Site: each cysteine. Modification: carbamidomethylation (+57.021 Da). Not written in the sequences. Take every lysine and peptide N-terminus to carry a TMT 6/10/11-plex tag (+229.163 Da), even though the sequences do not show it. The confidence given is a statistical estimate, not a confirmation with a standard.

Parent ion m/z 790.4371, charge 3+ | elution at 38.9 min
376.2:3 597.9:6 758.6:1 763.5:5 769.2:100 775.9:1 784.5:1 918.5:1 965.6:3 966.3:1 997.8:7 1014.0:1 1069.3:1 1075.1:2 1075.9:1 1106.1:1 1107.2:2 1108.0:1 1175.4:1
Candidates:
1) LTM[+15.9949]QNLNDRLASYLDK, probability 0.70
2) ITM[+15.9949]QNLNDRLASYLDK, probability 0.20
Leucine and isoleucine cannot be told apart here.
Observed mass: 2368.289 Da
Peak labels under the best match: 376.2: y1 | 597.9: y8(2+) | 769.2: y11(2+) | 997.8: b15(2+)

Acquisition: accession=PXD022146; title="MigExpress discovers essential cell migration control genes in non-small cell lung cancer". The specimen is from Homo sapiens. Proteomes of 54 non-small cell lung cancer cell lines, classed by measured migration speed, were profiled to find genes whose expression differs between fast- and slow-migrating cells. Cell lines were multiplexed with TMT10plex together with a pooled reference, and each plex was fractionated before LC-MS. Recorded for this sample: material: cultured cells (cell lysate); medium: RPMI with 10% FBS. The peptides come from proteins digested with trypsin. Instrument = Orbitrap Fusion Lumos; fragmentation = CID. MS2 resolution: low (0.5 m/z tolerance).